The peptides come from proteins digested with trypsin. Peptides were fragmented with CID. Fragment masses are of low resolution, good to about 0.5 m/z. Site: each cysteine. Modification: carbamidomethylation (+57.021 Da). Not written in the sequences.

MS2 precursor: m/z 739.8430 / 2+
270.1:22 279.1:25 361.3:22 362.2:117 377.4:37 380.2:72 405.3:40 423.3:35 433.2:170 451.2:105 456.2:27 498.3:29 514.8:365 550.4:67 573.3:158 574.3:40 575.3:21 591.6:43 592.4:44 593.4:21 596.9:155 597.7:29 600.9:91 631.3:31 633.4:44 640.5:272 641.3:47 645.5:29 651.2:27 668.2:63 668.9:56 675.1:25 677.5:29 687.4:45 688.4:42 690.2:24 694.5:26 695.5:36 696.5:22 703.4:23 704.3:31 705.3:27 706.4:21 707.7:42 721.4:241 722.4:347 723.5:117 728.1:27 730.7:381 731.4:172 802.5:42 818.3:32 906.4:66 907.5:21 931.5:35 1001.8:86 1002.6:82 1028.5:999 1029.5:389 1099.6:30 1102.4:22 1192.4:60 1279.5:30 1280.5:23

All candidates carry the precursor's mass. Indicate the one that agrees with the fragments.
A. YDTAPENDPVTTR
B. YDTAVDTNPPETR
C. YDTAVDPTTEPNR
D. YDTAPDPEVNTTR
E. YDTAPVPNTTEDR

A, i.e. YDTAPENDPVTTR. The b and y ion matches total 16 for A, 9 for B, 8 for C, 11 for D and 9 for E.

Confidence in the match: 99%
Fragment matches: 279.1 b_2; 362.2 b_3-H2O; 377.4 y_3; 380.2 b_3; 423.3 a_4; 433.2 b_4-H2O; 451.2 b_4; 514.8 y_9²⁺; 550.4 y_10²⁺; 573.3 y_5; 574.3 y_5 M+1; 600.9 y_11²⁺; 677.5 b_6; 730.7 precursor-H2O²⁺; 802.5 y_7; 906.4 b_8; 907.5 b_8 M+1; 931.5 y_8; 1028.5 y_9; 1029.5 y_9 M+1; 1099.6 y_10; 1102.4 b_10